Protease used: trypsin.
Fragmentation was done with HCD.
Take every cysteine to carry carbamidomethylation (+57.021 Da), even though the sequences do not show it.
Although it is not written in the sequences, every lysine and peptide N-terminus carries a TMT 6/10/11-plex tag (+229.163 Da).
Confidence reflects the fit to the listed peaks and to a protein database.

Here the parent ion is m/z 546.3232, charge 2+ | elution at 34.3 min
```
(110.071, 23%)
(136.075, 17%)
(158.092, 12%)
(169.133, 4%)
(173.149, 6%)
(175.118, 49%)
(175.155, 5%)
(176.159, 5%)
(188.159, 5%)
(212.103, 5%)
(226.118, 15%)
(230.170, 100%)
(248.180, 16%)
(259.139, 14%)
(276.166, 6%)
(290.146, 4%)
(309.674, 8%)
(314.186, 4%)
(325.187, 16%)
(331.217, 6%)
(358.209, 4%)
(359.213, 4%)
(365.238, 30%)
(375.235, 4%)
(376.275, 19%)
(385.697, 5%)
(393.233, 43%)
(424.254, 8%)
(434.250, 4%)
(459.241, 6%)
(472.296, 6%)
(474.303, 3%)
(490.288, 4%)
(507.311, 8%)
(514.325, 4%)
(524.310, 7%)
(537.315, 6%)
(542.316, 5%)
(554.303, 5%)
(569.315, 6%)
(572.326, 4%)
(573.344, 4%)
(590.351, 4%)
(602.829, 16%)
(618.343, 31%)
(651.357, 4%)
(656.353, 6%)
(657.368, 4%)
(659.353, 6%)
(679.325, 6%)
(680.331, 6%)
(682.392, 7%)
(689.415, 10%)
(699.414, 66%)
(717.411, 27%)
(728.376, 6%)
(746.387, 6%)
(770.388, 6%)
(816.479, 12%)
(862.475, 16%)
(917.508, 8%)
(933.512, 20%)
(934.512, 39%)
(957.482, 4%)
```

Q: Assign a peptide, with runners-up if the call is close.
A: YPQVVTR
Posterior probability: 99%
Runners-up: none close

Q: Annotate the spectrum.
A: 175.118 y_1 | 276.166 y_2 | 375.235 y_3 | 474.303 y_4 | 699.414 y_6 | 393.233 b_1 | 490.288 b_2 | 618.343 b_3 | 717.411 b_4 | 816.479 b_5 | 158.092 y_1-NH3 | 259.139 y_2-NH3 | 358.209 y_3-NH3 | 682.392 y_6-NH3 | 365.238 a_1 | 590.351 a_3 | 689.415 a_4 | 537.315 prec-H2O++ | 226.118 PQ internal | 325.187 PQV internal | 424.254 PQVV internal | 136.075 Y immonium | 230.170 whole tag

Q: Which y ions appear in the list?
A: y1, y2, y3, y4 and y6.